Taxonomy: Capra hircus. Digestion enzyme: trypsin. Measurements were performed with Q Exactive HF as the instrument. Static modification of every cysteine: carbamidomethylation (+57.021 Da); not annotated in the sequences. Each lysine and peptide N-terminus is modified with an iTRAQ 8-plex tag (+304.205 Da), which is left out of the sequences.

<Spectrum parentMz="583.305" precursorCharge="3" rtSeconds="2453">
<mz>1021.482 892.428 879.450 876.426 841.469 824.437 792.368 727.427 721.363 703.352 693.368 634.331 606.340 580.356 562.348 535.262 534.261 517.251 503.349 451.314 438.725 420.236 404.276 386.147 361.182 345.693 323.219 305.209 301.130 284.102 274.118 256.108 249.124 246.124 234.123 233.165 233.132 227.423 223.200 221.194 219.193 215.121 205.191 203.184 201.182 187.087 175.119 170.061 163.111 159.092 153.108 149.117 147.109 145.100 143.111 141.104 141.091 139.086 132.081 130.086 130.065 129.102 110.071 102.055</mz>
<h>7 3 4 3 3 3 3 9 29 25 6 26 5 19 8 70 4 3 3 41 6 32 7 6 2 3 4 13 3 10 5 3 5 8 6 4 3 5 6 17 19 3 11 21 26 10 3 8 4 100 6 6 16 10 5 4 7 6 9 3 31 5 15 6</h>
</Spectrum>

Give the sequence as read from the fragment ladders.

At charge 3+, a precursor m/z of 583.305 gives a neutral mass of 1746.893 Da.

y ladder, starting at 19.018 for water plus a proton, read from the C-terminus:
y1 451.314: +432.296 = K(+304.21)
y2 580.356: +129.042 = E
y3 727.427: +147.071 = F
y4 841.469: +114.042 = N
Interval from the last y ion to the full peptide (MH+): 906.43 = residues left unassigned

b series, N-terminal residue first, counted from a proton (1.007):
b1 420.236: +419.229 = maybe D, after taking off the terminal +304.21
b2 535.262: +115.026 = D
b3 634.331: +99.069 = V
b4 721.363: +87.032 = S
b6 1021.482: +300.119 = a gap that fits H + Y, or N + W (order open)
Step from the last b ion to MH+ less water: 708.41 = residues left unassigned

The complement of y 841.469 lies 186.08 from b 721.363: W

These singly charged ions give only part of the sequence: (419.229 Da)DVSWNFEK.

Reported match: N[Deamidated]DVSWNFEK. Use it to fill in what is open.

[iTRAQ8plex]-N[Deamidated] accounts for the 419.229 gap (calc. 419.232).
Calculated mass 1746.904 Da; observed 1746.893 Da.

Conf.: 0.99
Interpreted peaks:
y1	451.314
y2	580.356
y3	727.427
y4	841.469
b1	420.236
b2	535.262
b3	634.331
b4	721.363
b6	1021.482
y2-H2O	562.348
y4-NH3	824.437
b2-H2O	517.251
b4-H2O	703.352
a3	606.340
a4	693.368
internal SW-CO	246.124
internal SW-H2O	256.108
internal SW	274.118
imm(E)	102.055
imm(W)	159.092
tag ion	305.209